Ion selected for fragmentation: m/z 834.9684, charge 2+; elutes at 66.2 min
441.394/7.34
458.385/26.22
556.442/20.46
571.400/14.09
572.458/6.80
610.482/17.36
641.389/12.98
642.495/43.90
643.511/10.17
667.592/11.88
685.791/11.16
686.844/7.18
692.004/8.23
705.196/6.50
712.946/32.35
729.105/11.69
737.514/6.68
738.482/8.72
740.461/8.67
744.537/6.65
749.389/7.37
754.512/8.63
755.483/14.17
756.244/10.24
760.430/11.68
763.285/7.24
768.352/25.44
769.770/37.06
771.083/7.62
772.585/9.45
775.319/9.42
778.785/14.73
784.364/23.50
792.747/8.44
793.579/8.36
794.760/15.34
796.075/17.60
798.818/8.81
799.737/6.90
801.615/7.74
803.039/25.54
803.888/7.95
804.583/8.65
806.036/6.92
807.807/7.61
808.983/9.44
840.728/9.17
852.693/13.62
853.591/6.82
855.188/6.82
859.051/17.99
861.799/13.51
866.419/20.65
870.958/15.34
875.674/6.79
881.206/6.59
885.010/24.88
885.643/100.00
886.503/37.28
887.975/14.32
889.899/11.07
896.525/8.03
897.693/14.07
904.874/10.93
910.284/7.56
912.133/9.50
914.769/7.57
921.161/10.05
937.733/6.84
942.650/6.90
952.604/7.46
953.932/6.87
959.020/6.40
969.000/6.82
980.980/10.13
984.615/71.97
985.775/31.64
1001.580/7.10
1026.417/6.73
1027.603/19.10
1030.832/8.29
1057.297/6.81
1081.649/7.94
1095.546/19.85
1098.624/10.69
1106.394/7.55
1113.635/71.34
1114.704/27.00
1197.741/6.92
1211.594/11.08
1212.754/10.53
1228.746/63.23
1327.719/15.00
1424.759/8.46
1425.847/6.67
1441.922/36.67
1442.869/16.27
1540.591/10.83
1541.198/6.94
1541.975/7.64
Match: KVNVDEVGGEALGRLL
Assignment confidence: 0.90
Formula: C72H125N21O24 | Matched intensity: 13% | Cleavages seen: 6 of 15 | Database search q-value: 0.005 | Protein match: Hemoglobin subunit beta (HBB, P68871) | Order not shown by the fragments: K1-N3, V4-D5, V7-A11, G13-R14
Fragment assignments: 571.400 = y5, 984.615 = y10, 1113.635 = y11, 1327.719 = y13, 1211.594 = b12, 1424.759 = b14, 760.430 = b15-H2O^2+

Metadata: Material from Homo sapiens was analysed. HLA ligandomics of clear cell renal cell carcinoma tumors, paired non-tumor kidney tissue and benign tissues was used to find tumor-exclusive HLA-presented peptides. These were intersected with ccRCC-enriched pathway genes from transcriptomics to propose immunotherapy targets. Conditions of this sample: material: tumor tissue; clinical group: clear cell renal cell carcinoma; extract: HLA class II peptides (Tü39 and L243 immunoprecipitation). Enzyme: none (no digestion step). Mass spectrometer: LTQ Orbitrap. Fragmentation method: CID.